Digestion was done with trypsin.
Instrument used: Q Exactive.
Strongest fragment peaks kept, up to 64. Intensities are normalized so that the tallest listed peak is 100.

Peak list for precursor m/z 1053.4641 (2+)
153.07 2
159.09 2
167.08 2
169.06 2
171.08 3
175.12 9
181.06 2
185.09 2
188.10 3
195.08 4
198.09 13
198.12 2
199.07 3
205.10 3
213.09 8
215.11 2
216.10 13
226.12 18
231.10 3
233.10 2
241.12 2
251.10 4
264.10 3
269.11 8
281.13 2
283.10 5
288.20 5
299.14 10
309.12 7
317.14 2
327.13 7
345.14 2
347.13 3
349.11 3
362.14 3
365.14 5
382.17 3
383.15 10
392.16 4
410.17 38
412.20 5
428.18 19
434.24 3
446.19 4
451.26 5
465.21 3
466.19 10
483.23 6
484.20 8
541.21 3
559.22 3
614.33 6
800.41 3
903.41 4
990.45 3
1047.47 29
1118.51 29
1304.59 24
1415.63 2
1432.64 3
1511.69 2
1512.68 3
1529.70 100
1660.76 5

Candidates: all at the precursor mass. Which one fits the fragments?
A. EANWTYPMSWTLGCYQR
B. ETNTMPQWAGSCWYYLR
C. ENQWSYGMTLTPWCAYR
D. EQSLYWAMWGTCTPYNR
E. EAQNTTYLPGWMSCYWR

B

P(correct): 0.99
Fragment annotation:
y12+: 1529.70
y8+: 1047.47
y9+: 1118.51
y10+: 1304.59
b4-H2O+: 428.18
internal-PQ: 226.12
internal-TN: 216.10
internal-TN-H2O: 198.09
y1+: 175.12
b2-H2O+: 213.09
b3-H2O+: 327.13
y4+: 614.33
y3+: 451.26
y2+: 288.20
y13+: 1660.76
internal-PQW: 412.20
b4+: 446.19
y6+: 903.41
y5+: 800.41
b5-H2O+: 559.22
b2+: 231.10
y11+: 1432.64
y3-NH3+: 434.24
internal-TN-CO: 188.10
y7+: 990.45
y12-NH3+: 1512.68
internal-TM-CO: 205.10
internal-PQ-CO: 198.12
a3+: 317.14
b3+: 345.14
internal-TM: 233.10
y12-H2O+: 1511.69
imm(W): 159.09
y11-NH3+: 1415.63